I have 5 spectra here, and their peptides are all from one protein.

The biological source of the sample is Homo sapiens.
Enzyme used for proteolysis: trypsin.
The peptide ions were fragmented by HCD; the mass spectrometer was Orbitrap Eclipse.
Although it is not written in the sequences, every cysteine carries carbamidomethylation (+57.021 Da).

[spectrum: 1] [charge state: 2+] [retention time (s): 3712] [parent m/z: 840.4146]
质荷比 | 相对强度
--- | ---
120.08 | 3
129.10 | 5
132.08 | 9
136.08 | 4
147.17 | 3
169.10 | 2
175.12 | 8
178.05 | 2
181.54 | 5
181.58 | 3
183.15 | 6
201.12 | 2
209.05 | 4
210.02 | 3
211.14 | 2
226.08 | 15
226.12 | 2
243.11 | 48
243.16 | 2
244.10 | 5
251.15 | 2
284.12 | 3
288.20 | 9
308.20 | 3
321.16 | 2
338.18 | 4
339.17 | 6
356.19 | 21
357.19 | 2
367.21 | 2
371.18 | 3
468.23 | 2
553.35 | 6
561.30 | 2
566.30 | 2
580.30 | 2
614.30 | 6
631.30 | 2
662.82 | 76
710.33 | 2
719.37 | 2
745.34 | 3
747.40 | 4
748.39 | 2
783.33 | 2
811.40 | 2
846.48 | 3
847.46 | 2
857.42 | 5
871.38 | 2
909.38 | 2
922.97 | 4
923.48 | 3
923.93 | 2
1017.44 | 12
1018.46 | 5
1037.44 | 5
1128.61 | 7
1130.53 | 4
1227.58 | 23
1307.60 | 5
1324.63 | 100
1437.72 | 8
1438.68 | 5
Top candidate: NQLPPICYNYEIR
Chance of being right: 0.99
Lower-ranked matches: none close
Peak annotations:
136.08 imm Y
175.12 y1
183.15 internal-LP-CO
211.14 internal-LP
226.08 b2-NH3
243.11 b2
288.20 y2
308.20 internal-LPP
338.18 b3-H2O
339.17 b3-NH3
356.19 b3
580.30 y4
614.30 y9²⁺
662.82 y10²⁺
719.37 y11²⁺
857.42 y6
1017.44 y7
1130.53 y8
1227.58 y9
1307.60 y10-NH3
1324.63 y10
1437.72 y11

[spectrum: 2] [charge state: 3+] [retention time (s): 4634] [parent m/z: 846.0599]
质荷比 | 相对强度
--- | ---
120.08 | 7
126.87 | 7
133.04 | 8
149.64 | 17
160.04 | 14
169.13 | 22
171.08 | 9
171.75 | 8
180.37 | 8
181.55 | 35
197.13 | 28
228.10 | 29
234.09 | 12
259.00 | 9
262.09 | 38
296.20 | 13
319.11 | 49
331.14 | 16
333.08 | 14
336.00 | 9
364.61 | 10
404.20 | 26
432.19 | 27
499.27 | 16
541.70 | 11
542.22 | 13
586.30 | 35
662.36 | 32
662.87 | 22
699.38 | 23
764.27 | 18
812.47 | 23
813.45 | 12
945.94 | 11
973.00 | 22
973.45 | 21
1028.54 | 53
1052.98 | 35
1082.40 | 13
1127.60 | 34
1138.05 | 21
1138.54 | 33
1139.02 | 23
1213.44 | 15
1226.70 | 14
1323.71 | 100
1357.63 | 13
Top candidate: TCGLCGDFNGMPVVSELLSHNTK
Chance of being right: 0.99
Lower-ranked matches: none close
Peak annotations:
120.08 imm F
133.04 imm C(cam)
169.13 internal-PV-CO
197.13 internal-PV
234.09 a2
262.09 b2
296.20 internal-PVV
319.11 b3
331.14 internal-CGL
404.20 a4
432.19 b4
499.27 y4
586.30 y5
662.36 y12²⁺
699.38 y6
764.27 b7
812.47 y7
1028.54 y9
1052.98 y19²⁺
1082.40 b10
1127.60 y10
1138.05 y21²⁺
1138.54 y21²⁺ 13C
1213.44 b11
1323.71 y12

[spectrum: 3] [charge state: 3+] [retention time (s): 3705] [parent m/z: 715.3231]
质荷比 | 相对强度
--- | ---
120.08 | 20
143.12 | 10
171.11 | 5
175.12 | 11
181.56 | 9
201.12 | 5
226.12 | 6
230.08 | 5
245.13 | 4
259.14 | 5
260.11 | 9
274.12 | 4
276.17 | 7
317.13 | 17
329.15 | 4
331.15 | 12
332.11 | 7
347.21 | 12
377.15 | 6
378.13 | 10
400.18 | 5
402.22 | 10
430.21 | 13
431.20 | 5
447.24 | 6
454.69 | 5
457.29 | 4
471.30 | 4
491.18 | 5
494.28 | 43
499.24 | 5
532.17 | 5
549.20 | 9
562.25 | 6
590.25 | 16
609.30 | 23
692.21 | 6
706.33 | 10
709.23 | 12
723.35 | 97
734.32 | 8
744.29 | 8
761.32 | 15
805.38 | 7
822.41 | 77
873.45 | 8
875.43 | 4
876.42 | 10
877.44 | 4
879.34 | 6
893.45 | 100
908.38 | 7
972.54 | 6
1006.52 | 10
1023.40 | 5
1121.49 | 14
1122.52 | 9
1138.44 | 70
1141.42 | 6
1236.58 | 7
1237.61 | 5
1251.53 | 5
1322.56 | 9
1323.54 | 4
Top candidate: VCGLCGNFDDIAVNDFATR
Chance of being right: 0.99
Lower-ranked matches: none close
Peak annotations:
120.08 imm F
143.12 internal-GL-CO
171.11 internal-GL
175.12 y1
230.08 internal-ND
259.14 y2-NH3
260.11 b2
274.12 internal-LC
276.17 y2
317.13 b3
329.15 internal-VND
331.15 internal-CGL
332.11 internal-CGN
347.21 y3
377.15 internal-NFD
378.13 internal-FDD
402.22 a4
430.21 b4
447.24 y8²⁺
494.28 y4
562.25 a5
590.25 b5
609.30 y5
706.33 y6-NH3
723.35 y6
744.29 b7-NH3
761.32 b7
805.38 y7-NH3
822.41 y7
875.43 y8-H2O
876.42 y8-NH3
893.45 y8
908.38 b8
1006.52 y9
1023.40 b9
1138.44 b10
1236.58 y11
1251.53 b11
1322.56 b12

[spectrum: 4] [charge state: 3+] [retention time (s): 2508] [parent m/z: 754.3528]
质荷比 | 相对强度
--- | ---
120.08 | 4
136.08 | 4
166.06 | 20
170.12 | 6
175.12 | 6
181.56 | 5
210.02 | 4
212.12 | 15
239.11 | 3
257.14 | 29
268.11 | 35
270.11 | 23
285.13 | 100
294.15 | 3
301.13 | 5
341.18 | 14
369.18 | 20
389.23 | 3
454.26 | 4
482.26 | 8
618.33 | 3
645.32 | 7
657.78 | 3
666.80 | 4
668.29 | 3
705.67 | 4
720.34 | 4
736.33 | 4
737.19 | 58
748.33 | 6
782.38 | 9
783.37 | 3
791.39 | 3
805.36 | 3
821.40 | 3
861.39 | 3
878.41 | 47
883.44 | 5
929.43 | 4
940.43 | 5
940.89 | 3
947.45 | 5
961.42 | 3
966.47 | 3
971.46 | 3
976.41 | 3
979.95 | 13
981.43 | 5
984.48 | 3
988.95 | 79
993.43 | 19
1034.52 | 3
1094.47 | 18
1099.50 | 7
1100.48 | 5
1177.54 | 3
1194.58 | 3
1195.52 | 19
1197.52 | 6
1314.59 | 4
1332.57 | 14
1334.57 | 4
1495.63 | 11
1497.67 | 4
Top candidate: FHPGDVIYHTTDGTGGCISAR
Chance of being right: 0.99
Lower-ranked matches: none close
Peak annotations:
120.08 imm F
136.08 imm Y
175.12 y1
239.11 internal-HT
257.14 a2
270.11 internal-PGD
285.13 b2
301.13 internal-YH
369.18 internal-PGDV
482.26 internal-PGDVI
645.32 y6-H2O
657.78 y13-H2O²⁺
666.80 y13²⁺
720.34 y7
748.33 y14²⁺
821.40 y8
861.39 y9-NH3
878.41 y9
929.43 b8
940.43 y18²⁺
976.41 y10-NH3
979.95 y19-H2O²⁺
988.95 y19²⁺
993.43 y10
1094.47 y11
1177.54 y12-H2O
1195.52 y12
1314.59 y13-H2O
1332.57 y13
1495.63 y14

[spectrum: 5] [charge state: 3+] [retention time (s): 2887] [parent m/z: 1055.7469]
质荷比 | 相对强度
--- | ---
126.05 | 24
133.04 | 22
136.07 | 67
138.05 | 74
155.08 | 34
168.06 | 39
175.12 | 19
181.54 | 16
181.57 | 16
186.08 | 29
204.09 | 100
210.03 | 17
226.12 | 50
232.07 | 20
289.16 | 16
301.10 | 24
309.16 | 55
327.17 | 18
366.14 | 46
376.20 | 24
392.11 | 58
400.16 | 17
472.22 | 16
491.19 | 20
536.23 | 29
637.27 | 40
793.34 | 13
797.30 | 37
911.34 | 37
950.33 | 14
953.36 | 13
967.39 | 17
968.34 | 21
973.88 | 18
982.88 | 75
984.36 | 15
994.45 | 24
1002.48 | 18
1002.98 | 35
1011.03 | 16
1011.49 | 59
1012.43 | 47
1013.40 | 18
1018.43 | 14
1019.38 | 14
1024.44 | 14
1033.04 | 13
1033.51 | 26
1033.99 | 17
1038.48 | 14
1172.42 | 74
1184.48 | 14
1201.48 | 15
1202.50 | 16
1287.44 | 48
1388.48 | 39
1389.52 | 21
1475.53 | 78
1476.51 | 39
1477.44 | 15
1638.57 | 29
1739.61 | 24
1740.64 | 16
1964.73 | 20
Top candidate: CACVYNGAAYAPGATYSTDCTNCTCSGGR
Chance of being right: 0.99
Lower-ranked matches: none close
Peak annotations:
133.04 a1
136.07 imm Y
155.08 internal-PG
175.12 y1
226.12 internal-APG
232.07 b2
289.16 y3
327.17 internal-PGAT
376.20 y4
392.11 b3
536.23 y5
637.27 y6
797.30 y7
911.34 y8
950.33 b9-NH3
967.39 b9
973.88 y18-H2O²⁺
982.88 y18²⁺
1172.42 y10
1201.48 b11
1287.44 y11
1388.48 y12
1475.53 y13
1638.57 y14
1739.61 y15
1964.73 y18

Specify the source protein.
Mucin-5AC (MUC5AC, P98088).